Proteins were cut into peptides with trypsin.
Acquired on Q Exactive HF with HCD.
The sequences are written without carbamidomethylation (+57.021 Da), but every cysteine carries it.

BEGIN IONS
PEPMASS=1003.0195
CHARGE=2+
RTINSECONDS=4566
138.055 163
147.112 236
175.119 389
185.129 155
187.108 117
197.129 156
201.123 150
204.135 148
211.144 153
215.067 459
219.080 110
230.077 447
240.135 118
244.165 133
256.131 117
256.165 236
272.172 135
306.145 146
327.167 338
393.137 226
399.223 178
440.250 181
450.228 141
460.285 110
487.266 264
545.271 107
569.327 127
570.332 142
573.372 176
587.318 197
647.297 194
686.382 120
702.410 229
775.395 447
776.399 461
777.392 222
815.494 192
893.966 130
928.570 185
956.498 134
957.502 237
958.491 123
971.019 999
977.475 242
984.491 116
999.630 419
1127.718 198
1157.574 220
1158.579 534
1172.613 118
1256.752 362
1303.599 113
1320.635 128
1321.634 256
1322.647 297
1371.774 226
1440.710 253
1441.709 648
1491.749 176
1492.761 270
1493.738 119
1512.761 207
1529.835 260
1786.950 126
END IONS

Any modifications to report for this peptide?
Yes, as follows: oxidation on M2.

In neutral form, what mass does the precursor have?
2004.024 Da, the result of (m/z minus 1.00728) times 2.

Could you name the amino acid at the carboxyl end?
Arginine, written R.

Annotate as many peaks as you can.
175.119 is y1+, 219.080 is b2+, 460.285 is y4+, 573.372 is y5+, 686.382 is y12++, 702.410 is y6+, 815.494 is y7+, 893.966 is y17++, 928.570 is y8+, 958.491 is y18-H2O++, 971.019 is p-CH4SO++, 999.630 is y9+, 1127.718 is y10+, 1256.752 is y11+, 1303.599 is b13+, 1371.774 is y12+, 1529.835 is y14+, 1786.950 is y17+

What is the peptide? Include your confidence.
1) AM[Oxidation]EGAGTDEKALIEILATR - firm

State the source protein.
Annexin A6 (ANXA6, P08133), residues 447 to 465.